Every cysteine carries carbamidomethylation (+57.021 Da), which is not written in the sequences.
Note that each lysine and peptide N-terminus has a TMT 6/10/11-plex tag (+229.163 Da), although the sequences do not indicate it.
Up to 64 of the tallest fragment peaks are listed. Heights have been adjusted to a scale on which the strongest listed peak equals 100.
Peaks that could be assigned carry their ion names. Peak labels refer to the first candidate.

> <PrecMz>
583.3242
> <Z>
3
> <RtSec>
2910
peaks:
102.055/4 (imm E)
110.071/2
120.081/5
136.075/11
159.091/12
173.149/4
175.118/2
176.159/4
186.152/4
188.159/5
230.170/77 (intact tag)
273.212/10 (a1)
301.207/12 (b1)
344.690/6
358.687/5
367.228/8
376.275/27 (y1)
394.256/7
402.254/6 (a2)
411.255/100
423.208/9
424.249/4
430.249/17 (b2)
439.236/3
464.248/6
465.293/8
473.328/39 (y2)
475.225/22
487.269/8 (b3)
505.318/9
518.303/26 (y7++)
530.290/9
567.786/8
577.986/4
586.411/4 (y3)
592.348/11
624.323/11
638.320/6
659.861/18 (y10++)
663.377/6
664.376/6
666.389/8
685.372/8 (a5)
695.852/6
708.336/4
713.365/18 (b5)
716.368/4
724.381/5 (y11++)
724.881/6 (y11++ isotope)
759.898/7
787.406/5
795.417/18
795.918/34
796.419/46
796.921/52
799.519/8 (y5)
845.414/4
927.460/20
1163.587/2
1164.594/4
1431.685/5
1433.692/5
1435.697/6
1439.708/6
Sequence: AEGPEVDVNLPK with a sodium ion in place of a proton (+21.982 Da); the site is not settled [90%]

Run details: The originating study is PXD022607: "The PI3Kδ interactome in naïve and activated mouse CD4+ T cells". The sample is from Mus musculus. The sample: material: CD4+ T cell blasts; extract: streptavidin affinity purification; mixed: p110δ-AviTag vs control pull-down, unstimulated vs TCR-stimulated. The protein sample was treated with trypsin for digestion. Instrument: Q Exactive Plus, HCD.